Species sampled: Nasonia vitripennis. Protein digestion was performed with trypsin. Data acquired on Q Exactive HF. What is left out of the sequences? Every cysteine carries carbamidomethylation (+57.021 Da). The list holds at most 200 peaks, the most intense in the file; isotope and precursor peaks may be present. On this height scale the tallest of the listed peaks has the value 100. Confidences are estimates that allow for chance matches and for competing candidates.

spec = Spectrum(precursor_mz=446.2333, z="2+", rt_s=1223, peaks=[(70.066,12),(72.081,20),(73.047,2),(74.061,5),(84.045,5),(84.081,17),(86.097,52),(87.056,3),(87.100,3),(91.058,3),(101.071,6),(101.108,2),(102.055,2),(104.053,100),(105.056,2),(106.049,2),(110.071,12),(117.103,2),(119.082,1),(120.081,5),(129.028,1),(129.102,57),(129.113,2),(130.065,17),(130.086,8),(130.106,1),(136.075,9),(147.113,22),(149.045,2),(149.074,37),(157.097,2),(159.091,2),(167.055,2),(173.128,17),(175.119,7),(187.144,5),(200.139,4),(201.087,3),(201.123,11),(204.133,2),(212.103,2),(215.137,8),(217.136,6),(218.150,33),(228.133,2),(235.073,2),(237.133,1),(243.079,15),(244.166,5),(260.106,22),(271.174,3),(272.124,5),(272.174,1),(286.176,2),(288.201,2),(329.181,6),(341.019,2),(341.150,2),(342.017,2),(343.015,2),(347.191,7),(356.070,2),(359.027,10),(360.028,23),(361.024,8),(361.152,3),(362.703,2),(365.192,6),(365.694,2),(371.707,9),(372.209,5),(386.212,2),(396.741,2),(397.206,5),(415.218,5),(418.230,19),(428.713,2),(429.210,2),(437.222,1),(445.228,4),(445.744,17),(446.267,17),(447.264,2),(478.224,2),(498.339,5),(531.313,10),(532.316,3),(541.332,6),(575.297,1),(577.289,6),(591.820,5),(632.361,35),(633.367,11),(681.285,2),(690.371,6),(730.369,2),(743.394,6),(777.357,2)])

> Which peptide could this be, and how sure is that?
MQTIAEAK
Match confidence: 0.99
Close rivals: none

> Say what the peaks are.
104.053 = imm(M), 129.102 = y(1)-H2O, 86.097 = imm(L/I), 632.361 = y(6), 218.150 = y(2), 147.113 = y(1), 260.106 = b(2), 418.230 = y(4), 84.081 = imm(K-NH3), 243.079 = b(2)-NH3, 201.123 = y(2)-NH3, 633.367 = y(6) isotope, 531.313 = y(5), 371.707 = y(7)-H2O++, 215.137 = internal TI, 130.086 = y(1)-NH3, 347.191 = y(3), 329.181 = y(3)-H2O, 743.394 = y(7)-NH3, 101.071 = imm(Q), 84.045 = imm(E-H2O), 272.124 = internal AEA, 415.218 = internal TIAE, 74.061 = imm(T), 187.144 = internal TI-CO, 372.209 = y(7)-H2O++ isotope, 200.139 = y(2)-H2O, 87.100 = imm(L/I) isotope, 361.152 = b(3), 201.087 = internal AE, 532.316 = y(5) isotope, 286.176 = internal TIA, 105.056 = imm(M) isotope, 102.055 = imm(E), 101.108 = imm(K)

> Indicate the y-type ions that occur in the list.
y1, y2, y3, y4, y5 and y6.

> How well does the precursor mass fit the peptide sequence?
Using the theoretical m/z of 446.2339, one obtains an error of -1.2 ppm.

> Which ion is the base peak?
You are looking at imm(M) at m/z 104.053, which corresponds to the immonium ion of methionine.